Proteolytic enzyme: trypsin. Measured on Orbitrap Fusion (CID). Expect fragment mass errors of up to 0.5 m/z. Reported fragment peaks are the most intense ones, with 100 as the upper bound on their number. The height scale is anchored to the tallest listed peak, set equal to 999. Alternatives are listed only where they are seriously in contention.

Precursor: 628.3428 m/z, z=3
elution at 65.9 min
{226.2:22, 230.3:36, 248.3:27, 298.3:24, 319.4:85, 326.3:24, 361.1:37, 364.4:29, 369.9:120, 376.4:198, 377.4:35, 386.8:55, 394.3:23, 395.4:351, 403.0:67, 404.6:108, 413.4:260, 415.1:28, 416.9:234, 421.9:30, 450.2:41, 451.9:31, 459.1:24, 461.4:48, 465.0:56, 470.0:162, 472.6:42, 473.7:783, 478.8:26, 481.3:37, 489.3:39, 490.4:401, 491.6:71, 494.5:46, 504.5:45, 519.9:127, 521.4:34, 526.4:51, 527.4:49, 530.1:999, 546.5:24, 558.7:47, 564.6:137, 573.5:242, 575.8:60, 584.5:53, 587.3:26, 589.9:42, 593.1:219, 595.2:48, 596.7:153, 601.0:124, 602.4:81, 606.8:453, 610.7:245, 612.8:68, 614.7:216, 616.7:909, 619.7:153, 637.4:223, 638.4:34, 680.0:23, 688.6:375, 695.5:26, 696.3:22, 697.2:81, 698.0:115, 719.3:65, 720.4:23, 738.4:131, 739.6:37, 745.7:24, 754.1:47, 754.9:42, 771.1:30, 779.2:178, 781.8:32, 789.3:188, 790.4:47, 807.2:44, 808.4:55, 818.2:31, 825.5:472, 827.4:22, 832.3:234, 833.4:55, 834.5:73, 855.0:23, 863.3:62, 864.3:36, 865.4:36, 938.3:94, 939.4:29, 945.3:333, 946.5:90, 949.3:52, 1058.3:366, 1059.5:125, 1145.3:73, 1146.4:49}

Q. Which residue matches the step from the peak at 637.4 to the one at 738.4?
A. Delta = 101.0; match: threonine (T) (residue mass 101.0).

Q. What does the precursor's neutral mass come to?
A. 1882.007 Da, the result of (m/z minus 1.00728) times 3.

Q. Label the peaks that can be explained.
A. 376.4 = y1; 490.4 = y2; 637.4 = y3; 319.4 = y3 2+; 738.4 = y4; 369.9 = y4 2+; 825.5 = y5; 413.4 = y5 2+; 938.3 = y6; 470.0 = y6 2+; 526.4 = y7 2+; 719.3 = b4; 832.3 = b5; 416.9 = b5 2+; 945.3 = b6; 473.7 = b6 2+; 530.1 = b7 2+; 573.5 = b8 2+; 697.2 = b10 2+; 587.3 = b3-H2O; 564.6 = b8-H2O 2+; 688.6 = b10-H2O 2+; 377.4 = y1 isotope; 491.6 = y2 isotope; 638.4 = y3 isotope; 833.4 = b5 isotope; 939.4 = y6 isotope

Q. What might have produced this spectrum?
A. (tmt)-QSC(cam)NILISTM(ox)NK(tmt)
Confidence: 99%
Not ruled out: nothing close

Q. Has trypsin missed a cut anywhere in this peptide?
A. No site was missed.

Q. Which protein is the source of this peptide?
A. Dynactin subunit 1 (DCTN1, Q14203), residues 891 to 902.

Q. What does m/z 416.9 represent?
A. That peak, m/z 416.9, is b5 2+: the first 5 residues (QSCNI), charge 2+.